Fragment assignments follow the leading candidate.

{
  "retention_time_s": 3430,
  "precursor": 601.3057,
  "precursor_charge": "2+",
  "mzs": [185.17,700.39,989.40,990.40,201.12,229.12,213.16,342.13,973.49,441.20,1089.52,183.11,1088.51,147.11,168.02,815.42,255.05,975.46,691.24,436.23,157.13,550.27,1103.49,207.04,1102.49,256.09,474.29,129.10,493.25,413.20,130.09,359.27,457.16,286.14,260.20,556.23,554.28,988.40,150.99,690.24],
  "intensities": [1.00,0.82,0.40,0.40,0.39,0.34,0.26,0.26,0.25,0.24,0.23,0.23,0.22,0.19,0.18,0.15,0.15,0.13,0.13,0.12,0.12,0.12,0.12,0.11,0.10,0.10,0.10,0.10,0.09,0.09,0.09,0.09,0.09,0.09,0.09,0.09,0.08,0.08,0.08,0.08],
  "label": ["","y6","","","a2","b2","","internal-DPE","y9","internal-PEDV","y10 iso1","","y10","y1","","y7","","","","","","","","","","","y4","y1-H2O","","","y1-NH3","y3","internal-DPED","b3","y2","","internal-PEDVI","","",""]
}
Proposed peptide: LN[Deamidated]GTDPEDVIK
How sure: strong
Elemental formula: C51H84N12O21; Calculated monoisotopic mass: 1200.5874 Da; Error: +7.9 ppm; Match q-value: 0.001; Source protein: Myosin, light chain 12, genome duplicate 2 isoform X1 (myl12.2, A0AC58GGZ0); Protein positions: 94-104; Neutral mass: 1200.597 Da

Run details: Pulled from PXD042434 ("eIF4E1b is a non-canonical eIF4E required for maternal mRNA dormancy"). The sample under study is from Danio rerio. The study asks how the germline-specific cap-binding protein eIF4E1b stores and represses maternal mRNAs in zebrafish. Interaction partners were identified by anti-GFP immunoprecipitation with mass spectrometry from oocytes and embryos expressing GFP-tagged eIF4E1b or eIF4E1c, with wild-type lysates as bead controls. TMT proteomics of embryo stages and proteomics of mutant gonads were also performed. The digest was prepared with trypsin. The data were collected using HCD fragmentation.